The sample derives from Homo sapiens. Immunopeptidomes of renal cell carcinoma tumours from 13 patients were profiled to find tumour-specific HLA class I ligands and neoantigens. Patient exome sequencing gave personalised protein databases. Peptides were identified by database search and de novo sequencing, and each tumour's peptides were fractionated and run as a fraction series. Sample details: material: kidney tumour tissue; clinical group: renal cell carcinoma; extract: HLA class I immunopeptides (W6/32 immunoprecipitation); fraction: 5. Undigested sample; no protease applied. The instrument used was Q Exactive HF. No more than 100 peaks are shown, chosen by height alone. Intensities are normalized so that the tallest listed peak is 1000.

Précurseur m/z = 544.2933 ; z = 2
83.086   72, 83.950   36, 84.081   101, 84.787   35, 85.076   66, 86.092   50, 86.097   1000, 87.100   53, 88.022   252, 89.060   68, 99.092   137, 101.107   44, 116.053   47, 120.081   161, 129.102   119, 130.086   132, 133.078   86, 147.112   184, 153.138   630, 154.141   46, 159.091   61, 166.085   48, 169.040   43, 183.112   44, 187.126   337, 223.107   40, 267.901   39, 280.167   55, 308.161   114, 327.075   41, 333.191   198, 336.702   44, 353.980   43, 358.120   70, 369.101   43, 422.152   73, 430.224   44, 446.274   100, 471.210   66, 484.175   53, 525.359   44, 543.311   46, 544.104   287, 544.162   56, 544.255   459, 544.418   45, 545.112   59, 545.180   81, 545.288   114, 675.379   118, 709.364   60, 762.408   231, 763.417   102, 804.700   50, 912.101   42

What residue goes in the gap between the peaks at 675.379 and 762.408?
Taking the difference yields 87.029, in agreement with serine (S), residue mass 87.032.

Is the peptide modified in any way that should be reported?
Yes, it carries cyclisation to pyroglutamate on the N-terminus.

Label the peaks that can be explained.
imm. K-NH3 (84.081) | imm. L/I (86.097) | imm. L/I isotope (87.100) | imm. K (101.107) | y1-H2O (129.102) | y1-NH3 (130.086) | y1 (147.112) | imm. W (159.091) | b3-H2O (308.161) | y2 (333.191) | internal-LSTQ (430.224) | y3 (446.274) | y5 (675.379) | y6 (762.408) | y6 isotope (763.417)

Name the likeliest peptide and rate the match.
(-17.03)-QTLSTQLWK (confident, 99%)

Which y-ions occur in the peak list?
y1, y2, y3, y5 and y6.

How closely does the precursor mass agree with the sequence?
From the calculated m/z, 544.2928, an error of +1.0 ppm follows.

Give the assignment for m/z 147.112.
Peak m/z 147.112 -> y1: the last residue (K), charge 1+.

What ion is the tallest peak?
m/z 86.097 = imm. L/I; the immonium ion of leucine or isoleucine.